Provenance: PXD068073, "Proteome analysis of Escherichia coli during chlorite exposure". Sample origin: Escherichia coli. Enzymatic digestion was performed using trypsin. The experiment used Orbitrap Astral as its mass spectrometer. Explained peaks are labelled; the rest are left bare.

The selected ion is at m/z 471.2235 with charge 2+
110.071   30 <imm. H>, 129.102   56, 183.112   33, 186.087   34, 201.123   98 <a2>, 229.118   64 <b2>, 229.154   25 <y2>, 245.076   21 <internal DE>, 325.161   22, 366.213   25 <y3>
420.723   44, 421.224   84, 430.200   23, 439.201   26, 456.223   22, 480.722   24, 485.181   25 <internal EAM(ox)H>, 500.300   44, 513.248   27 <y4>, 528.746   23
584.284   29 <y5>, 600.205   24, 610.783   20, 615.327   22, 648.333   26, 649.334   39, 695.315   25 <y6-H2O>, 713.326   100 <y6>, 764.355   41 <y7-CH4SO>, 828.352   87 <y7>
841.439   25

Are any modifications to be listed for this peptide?
Yes. Reportable: oxidation on M5.

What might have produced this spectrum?
LDEAM(ox)HPL [99%]

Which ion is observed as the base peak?
The ion at m/z 713.326 is y6, corresponding to the last 6 residues (EAMHPL), charge 1+.

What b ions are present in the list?
b2.